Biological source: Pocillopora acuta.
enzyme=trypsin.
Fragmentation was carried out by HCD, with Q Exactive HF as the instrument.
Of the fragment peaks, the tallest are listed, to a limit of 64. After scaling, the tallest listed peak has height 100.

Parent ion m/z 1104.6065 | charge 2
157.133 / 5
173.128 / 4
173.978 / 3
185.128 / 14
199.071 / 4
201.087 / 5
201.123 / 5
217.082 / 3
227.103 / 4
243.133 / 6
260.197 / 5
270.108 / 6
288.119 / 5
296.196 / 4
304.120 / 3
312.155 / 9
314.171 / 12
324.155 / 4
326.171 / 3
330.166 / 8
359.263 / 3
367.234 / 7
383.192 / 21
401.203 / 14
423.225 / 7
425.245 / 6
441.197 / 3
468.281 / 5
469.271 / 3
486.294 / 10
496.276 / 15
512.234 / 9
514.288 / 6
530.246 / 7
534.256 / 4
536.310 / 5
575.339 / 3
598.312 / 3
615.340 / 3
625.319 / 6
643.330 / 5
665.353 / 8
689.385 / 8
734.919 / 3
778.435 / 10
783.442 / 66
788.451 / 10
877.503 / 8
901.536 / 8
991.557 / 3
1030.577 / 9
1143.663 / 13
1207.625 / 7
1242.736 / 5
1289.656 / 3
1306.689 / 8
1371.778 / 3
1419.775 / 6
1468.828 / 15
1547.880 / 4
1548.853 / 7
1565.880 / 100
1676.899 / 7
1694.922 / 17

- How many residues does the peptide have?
  Number of residues: 20.

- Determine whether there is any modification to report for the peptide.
  Modifications to report: none.

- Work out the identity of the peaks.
  157.133 is a(2), 173.128 is internal SI-CO, 185.128 is b(2), 199.071 is internal ES-H2O, 201.087 is internal AE, 201.123 is internal SI, 217.082 is internal ES, 227.103 is internal EP, 243.133 is internal IE, 260.197 is y(2), 270.108 is internal AES-H2O, 288.119 is internal AES, 312.155 is internal ESI-H2O, 314.171 is b(3), 324.155 is internal EPP, 326.171 is internal PEV, 330.166 is internal ESI, 359.263 is y(3), 383.192 is b(4)-H2O, 401.203 is b(4), 423.225 is internal PPEV, 486.294 is a(5), 496.276 is b(5)-H2O, 514.288 is b(5), 536.310 is internal PPEVL, 575.339 is y(5), 625.319 is b(6)-H2O, 643.330 is b(6), 665.353 is internal PPEVLE, 689.385 is y(6), 734.919 is y(13)++, 783.442 is y(14)++, 788.451 is y(7), 901.536 is y(8), 1030.577 is y(9), 1143.663 is y(10), 1242.736 is y(11), 1289.656 is b(12)-H2O, 1371.778 is y(12), 1468.828 is y(13), 1547.880 is y(14)-H2O, 1548.853 is y(14)-NH3, 1565.880 is y(14), 1676.899 is y(15)-H2O, 1694.922 is y(15)

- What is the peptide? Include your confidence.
  LAESIEPPEVLEIVNSEVLK (99%)

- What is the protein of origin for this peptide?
  protein disulfide-isomerase (PMEA_00025011, A0AAU9XK22, Pocillopora meandrina), residues 274 to 293.